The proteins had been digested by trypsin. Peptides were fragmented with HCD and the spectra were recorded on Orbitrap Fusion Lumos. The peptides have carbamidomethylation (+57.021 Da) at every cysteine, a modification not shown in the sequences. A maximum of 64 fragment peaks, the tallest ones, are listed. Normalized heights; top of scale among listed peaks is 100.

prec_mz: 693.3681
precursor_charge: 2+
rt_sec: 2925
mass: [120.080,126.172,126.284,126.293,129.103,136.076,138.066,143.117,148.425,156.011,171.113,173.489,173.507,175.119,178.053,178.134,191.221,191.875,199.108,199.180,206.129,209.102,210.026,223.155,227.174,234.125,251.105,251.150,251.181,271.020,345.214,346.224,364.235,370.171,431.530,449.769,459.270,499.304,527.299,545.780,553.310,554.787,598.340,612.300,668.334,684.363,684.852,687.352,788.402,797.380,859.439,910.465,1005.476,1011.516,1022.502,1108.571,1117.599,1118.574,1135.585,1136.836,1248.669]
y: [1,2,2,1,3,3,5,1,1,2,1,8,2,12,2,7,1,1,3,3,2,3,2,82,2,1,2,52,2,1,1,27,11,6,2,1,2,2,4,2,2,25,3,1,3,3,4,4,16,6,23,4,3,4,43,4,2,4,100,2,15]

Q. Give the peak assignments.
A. 175.119 = y1 | 459.270 = y4 | 687.352 = y6 | 788.402 = y7 | 859.439 = y8 | 1022.502 = y9 | 1135.585 = y10 | 1248.669 = y11 | 251.150 = b2 | 364.235 = b3 | 527.299 = b4 | 598.340 = b5 | 1005.476 = y9-NH3 | 346.224 = b3-H2O | 223.155 = a2 | 499.304 = a4 | 684.363 = precursor-H2O 2+ | 684.852 = precursor-NH3 2+ | 199.180 = internal-IL-CO | 227.174 = internal-IL | 136.076 = imm. Y

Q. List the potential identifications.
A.
* HILYATNNGNIR (prob. 99%)
Further peaks fit a co-eluting peptide: YDPTIEDSYRK [z=2] - 553.310 = y4 | 668.334 = y5 | 797.380 = y6 | 910.465 = y7 | 1011.516 = y8 | 1108.571 = y9